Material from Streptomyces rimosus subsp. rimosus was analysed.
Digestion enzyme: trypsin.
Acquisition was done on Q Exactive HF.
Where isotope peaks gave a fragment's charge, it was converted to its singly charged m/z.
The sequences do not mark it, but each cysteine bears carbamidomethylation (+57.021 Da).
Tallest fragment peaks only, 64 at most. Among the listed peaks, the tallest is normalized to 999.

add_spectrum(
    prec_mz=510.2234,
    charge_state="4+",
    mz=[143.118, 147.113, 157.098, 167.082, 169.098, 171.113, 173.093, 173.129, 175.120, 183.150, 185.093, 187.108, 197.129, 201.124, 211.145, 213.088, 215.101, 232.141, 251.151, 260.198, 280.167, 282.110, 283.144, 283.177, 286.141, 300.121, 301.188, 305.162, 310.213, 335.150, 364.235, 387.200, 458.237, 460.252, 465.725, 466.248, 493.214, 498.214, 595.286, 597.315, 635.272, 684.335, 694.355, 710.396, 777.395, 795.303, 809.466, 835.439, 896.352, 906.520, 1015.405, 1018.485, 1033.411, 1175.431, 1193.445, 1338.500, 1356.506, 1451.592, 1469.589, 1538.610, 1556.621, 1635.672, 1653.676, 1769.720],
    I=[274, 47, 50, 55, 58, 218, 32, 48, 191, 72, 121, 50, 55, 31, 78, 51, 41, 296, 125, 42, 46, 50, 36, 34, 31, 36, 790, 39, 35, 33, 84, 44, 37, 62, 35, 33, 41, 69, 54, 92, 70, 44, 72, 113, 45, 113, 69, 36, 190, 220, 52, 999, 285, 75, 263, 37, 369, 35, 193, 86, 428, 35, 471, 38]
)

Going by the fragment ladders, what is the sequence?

Precursor record: m/z 510.2234 | charge 4+ | neutral mass 2036.864 Da.

Reading from the C-terminal end, the y series starts at water plus a proton (19.018):
y1 175.120: +156.102 = R
y2 335.150: +160.030 = C(+57.02)
y3 498.214: +163.064 = Y
y4 635.272: +137.058 = H
y5 795.303: +160.031 = C(+57.02)
y6 896.352: +101.049 = T
y7 1033.411: +137.059 = H
y8 1193.445: +160.034 = C(+57.02)
y9 1356.506: +163.061 = Y
y10 1469.589: +113.083 = L/I
y11 1556.621: +87.032 = S
y12 1653.676: +97.055 = P
From the last y ion to the intact peptide (MH+): 384.20 = a gap (residues unknown)

Result: [384.20]PSLYCHTCHYCR, incomplete where a mass is shown. Any L could be I.

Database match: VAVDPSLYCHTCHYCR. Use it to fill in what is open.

VAVD accounts for the 384.20 gap (calc. 384.201).
The peptide's calculated mass is 2036.866 Da.

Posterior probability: 99%
Identified fragments: 1653.676: y12, 1556.621: y11, 1356.506: y9, 1033.411: y7, 143.118: a2, 1193.445: y8, 171.113: b2, 1469.589: y10, 175.120: y1, 896.352: y6, 185.093: PS internal, 795.303: y5, 1538.610: y11-H2O, 1175.431: y8-H2O, 635.272: y4, 498.214: y3, 167.082: PS-H2O internal, 1015.405: y7-H2O, 213.088: DP internal, 187.108: VD-CO internal, 282.110: DPS-H2O internal, 157.098: PS-CO internal, 173.129: SL-CO internal, 215.101: VD internal, 1338.500: y9-H2O, 300.121: DPS internal, 1451.592: y10-H2O, 1635.672: y12-H2O, 335.150: y2, 201.124: SL internal, 286.141: AVD internal